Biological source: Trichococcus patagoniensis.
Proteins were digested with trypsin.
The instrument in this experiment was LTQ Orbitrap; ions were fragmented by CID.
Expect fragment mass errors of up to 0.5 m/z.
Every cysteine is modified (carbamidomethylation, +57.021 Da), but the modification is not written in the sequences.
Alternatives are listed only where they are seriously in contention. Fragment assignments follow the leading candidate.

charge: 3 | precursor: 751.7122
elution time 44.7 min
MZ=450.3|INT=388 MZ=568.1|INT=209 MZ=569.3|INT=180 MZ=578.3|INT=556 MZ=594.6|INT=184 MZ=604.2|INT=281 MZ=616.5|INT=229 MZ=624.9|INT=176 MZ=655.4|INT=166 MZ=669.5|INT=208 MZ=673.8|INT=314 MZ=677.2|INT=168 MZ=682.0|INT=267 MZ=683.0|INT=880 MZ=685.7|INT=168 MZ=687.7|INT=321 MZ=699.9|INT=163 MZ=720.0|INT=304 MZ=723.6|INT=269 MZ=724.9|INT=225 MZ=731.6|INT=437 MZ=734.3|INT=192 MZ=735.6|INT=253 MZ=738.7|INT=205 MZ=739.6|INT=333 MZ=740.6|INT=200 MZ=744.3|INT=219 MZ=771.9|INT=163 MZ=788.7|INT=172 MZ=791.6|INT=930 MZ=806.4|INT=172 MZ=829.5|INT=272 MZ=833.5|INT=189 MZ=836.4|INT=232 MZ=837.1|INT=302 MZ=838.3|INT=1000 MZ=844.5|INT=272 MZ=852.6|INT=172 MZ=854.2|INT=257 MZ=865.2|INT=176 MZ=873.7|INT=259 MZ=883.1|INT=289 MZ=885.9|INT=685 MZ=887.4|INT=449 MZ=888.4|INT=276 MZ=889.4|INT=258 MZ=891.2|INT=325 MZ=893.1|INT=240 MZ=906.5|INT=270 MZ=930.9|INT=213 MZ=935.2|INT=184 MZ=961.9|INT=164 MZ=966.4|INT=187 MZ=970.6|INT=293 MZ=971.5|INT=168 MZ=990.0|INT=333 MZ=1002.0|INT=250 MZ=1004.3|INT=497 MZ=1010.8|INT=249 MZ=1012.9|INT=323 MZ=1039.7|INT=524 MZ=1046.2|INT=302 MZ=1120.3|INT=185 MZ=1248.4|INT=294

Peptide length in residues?
A total of 22 residues.

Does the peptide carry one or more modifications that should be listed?
None.

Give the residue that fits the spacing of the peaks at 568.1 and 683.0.
Between the peaks lies a gap of 114.9, matching aspartate (D), for which the residue mass is 115.0.

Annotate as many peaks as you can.
450.3 = y4, 568.1 = b7, 578.3 = y5, 604.2 = y11²⁺, 624.9 = b13²⁺, 677.2 = y6, 683.0 = b8, 685.7 = y12²⁺, 731.6 = b15²⁺, 735.6 = y13²⁺, 788.7 = b16²⁺, 838.3 = b17²⁺, 865.2 = b10-H2O, 930.9 = b19²⁺, 935.2 = y17²⁺, 1004.3 = b20²⁺, 1039.7 = b21²⁺, 1120.3 = y10, 1248.4 = b13

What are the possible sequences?
AAGIAAIDTVYSDVDNVQGFAR, probability 99%

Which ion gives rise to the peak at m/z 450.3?
It is y4 at m/z 450.3: the last 4 residues (GFAR), charge 1+.

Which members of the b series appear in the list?
b7, b8, b13, b15, b16, b17, b19, b20 and b21.